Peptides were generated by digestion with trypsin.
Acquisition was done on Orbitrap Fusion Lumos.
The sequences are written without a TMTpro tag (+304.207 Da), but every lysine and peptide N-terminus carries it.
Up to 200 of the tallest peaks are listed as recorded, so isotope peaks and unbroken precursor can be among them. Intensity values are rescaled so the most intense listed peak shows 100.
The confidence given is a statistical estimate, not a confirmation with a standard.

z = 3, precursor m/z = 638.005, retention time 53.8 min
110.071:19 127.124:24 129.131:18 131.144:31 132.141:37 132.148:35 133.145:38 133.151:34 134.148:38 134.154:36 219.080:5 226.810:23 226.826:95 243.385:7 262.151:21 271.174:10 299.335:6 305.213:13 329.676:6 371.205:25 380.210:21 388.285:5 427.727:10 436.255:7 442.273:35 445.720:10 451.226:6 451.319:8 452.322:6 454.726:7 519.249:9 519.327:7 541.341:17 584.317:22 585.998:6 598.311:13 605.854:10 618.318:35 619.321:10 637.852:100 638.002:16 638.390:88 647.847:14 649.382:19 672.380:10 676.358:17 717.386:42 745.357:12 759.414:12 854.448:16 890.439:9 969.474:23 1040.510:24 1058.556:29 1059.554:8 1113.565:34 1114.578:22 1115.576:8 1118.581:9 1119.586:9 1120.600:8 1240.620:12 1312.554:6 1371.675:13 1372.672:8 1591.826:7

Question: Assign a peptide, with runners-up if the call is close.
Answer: HVMSIADHVVQESR
Reliability: almost certain
Could also be: none in contention

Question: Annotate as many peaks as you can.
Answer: y6 at 717.386 | reporter ion at 134.148 | reporter ion at 133.145 | reporter ion at 132.141 | reporter ion at 134.154 | y5 at 618.318 | reporter ion at 132.148 | b1 at 442.273 | reporter ion at 133.151 | reporter ion at 131.144 | b7 at 1058.556 | b4-H2O++ at 371.205 | reporter ion at 127.124 | y9 at 1040.510 | y8 at 969.474 | b4++ at 380.210 | y2 at 262.151 | immonium H at 110.071 | reporter ion at 129.131 | b2 at 541.341 | y7 at 854.448 | prec+++ at 638.002 | b9++ at 647.847 | b8++ at 598.311 | tag ion at 305.213 | y12 at 1371.675 | y11 at 1240.620 | b4 at 759.414 | y7++ at 427.727 | y5 isotope at 619.321 | b3 at 672.380 | b2++ at 271.174 | y4 at 519.249 | b7 isotope at 1059.554 | y12 isotope at 1372.672 | internal DHVV at 451.226 | internal MS at 219.080

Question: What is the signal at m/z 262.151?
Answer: The ion observed at m/z 262.151 is y2. It represents the last 2 residues (SR), charge 1+.

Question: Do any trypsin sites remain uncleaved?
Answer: No, none.

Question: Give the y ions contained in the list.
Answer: y2, y4, y5, y6, y7, y8, y9, y11 and y12.